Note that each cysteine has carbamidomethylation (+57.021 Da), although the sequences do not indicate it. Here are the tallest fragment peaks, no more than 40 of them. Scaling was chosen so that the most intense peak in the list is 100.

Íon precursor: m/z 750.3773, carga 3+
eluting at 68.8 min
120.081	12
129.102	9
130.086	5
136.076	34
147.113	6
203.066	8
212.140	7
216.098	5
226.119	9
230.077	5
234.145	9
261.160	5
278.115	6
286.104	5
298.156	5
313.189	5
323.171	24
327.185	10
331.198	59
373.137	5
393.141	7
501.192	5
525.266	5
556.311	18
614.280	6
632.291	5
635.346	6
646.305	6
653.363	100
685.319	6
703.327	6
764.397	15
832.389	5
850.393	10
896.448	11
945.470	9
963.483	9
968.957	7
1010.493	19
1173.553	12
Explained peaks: 147.113 is y1 +K | 234.145 is y2 +S | 331.198 is y3 +P | 556.311 is y5 +PQ | 653.363 is y6 +P | 327.185 is y6++ | 896.448 is y8 +DQ | 1010.493 is y9 +N | 1173.553 is y10 +Y | 203.066 is b2 +SN[+0.9840] | 632.291 is b6 | 703.327 is b7 +A | 850.393 is b8 +F | 963.483 is b9 +L | 129.102 is y1-H2O | 130.086 is y1-NH3 | 313.189 is y3-H2O | 764.397 is y7-NH3 | 286.104 is b3-H2O | 373.137 is b4-H2O | 501.192 is b5-H2O | 614.280 is b6-H2O | 685.319 is b7-H2O | 832.389 is b8-H2O | 945.470 is b9-H2O | 216.098 is int(SQ) | 226.119 is int(QP) | 230.077 is int(ND) | 261.160 is int(FL) | 278.115 is int(YN) | 323.171 is int(QPP) | 393.141 is int(YND) | 120.081 is F immonium | 136.076 is Y immonium
Proposed peptides:
#1 SN[+0.9840]TSQLAFLLYNDQPPQPSK - 99%
Error: +4.0 ppm
Share of listed intensity explained: 93%
Bonds covered: 13 of 19
From protein: Deoxyribonuclease-2-alpha (DNASE2, O00115)
Residues: 85-104
Taxon: Homo sapiens
Measured neutral mass: 2248.110 Da
Order taken from the database: S1-N2, T3-L6, D13-Q14, P16-Q17

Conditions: Organism of origin: Homo sapiens. Digest: trypsin. Fragmentation by HCD.